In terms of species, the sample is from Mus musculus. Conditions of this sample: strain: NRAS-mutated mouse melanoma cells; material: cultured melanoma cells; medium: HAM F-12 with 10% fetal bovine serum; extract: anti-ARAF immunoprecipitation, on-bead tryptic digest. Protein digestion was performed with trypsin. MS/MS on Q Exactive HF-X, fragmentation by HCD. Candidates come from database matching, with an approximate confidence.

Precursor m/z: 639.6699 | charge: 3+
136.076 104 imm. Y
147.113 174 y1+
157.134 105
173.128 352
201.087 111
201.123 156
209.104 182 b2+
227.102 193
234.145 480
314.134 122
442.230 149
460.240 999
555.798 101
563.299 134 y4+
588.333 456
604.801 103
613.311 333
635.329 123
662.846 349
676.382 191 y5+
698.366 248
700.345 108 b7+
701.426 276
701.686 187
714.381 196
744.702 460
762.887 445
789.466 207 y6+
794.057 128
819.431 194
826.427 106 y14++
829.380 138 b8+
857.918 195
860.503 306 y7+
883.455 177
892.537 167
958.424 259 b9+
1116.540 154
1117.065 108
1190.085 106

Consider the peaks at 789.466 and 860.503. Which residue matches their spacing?
gap=71.037; residue=alanine (A); residue mass=71.037

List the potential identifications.
HAGVYTAEEVALIMREK - 0.99

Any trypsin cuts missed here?
Missed after R15; count 1.

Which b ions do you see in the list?
b2, b7, b8 and b9.

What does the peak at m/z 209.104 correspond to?
The signal at m/z 209.104 corresponds to b2+, namely the first 2 residues (HA), charge 1+.